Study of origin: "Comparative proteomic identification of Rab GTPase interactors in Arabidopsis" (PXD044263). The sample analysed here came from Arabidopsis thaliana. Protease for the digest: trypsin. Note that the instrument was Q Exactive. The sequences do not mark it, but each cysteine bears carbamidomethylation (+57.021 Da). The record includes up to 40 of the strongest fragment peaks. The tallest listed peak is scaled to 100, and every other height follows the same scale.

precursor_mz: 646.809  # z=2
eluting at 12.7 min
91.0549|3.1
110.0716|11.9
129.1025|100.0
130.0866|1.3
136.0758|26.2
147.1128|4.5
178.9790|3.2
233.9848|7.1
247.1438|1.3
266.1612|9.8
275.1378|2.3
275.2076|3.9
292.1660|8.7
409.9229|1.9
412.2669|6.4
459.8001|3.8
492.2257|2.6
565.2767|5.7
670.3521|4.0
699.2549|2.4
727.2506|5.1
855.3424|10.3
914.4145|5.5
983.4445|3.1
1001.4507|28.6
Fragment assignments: immonium H 110.0716, y1-H2O 129.1025, y1-NH3 130.0866, immonium Y 136.0758, y1 147.1128, HK internal 266.1612, b2-NH3 275.1378, y2 275.2076, b2 292.1660, y3 412.2669, y8-H2O^2 492.2257, y9^2 565.2767, y5 670.3521, y7 914.4145, y8-H2O 983.4445, y8 1001.4507
Potential peptides:
1. YKSEDEEHKK (confidence 0.99)
Mods: none | Molecular formula: C55H85N15O21 | Calculated mass: 1291.6044 Da | Matched intensity: 85% | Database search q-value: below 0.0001 | Residues the ladder does not order: E4-D5